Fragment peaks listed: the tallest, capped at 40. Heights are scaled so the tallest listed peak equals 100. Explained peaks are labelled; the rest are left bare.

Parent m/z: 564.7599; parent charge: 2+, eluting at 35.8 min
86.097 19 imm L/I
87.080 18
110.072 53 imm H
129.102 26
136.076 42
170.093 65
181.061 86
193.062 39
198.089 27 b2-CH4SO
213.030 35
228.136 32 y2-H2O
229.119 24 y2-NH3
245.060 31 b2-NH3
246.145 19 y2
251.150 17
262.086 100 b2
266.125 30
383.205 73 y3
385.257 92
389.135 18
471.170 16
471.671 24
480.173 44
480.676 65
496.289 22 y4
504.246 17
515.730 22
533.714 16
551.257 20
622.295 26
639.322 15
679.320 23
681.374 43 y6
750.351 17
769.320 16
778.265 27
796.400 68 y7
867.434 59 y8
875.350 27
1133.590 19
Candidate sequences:
1. NM[Oxidation]ADGQLHQV (0.99)
Modified residues: oxidation on M2 | Molecular formula: C45H73N15O17S | Monoisotopic mass: 1127.5030 Da | Precursor mass error: +2.0 ppm | Matched intensity: 40% | Cleavages seen: 6 of 9 | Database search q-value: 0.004 | Measured neutral mass: 1127.505 Da | Order taken from the database: N1-M2, G5-Q6, Q9-V10

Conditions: Material from Homo sapiens was analysed. Sample conditions: extract: MHC class I immunoprecipitated peptides. The workflow contained no protease digestion step. Recorded on orbitrap.